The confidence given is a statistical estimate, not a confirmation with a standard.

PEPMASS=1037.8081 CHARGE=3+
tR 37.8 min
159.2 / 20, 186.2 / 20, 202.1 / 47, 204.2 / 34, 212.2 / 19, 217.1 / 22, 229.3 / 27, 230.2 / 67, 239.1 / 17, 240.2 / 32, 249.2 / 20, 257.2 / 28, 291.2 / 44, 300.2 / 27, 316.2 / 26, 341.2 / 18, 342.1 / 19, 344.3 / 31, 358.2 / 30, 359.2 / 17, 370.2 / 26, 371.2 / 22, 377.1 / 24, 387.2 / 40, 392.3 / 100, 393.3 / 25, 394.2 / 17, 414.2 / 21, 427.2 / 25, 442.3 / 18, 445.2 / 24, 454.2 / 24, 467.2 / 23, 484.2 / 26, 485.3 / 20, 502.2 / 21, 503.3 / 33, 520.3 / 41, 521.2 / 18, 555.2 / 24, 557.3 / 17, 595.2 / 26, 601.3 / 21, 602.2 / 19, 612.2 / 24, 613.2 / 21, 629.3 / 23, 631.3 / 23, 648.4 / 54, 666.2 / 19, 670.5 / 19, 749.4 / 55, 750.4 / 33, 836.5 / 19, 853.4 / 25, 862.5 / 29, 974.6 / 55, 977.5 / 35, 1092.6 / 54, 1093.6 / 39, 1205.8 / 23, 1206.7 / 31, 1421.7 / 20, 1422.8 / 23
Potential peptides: {"SNNANQQLNDFTQQSSEIDDLTQQTSGK": "99%"}
Error: +0.0 ppm | Residues the ladder does not order: S1-N2, N5-Q6, Q7-S15, S16-I18, G27-K28
Peak assignments: 186.2 = y2-H2O, 202.1 = b2, 204.2 = y2, 291.2 = y3, 316.2 = b3, 370.2 = b4-NH3, 387.2 = b4, 392.3 = y4, 393.3 = y4 13C, 484.2 = b5-NH3, 502.2 = y5-H2O, 503.3 = y5-NH3, 520.3 = y5, 521.2 = y5 13C, 601.3 = a6, 612.2 = b6-NH3, 629.3 = b6, 631.3 = y6-NH3, 648.4 = y6, 749.4 = y7, 750.4 = y7 13C, 853.4 = b8-NH3, 862.5 = y8, 977.5 = y9, 1092.6 = y10, 1093.6 = y10 13C, 1421.7 = y13

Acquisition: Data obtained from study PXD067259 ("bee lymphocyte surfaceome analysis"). The sample material stems from Apis mellifera. Conditions of this sample: material: hemocytes; extract: cell-surface tryptic shaving peptides. The proteins were cleaved with trypsin. The instrument was Orbitrap Exploris 240, and the fragmentation method was HCD. Expect fragment mass errors of up to 0.5 m/z.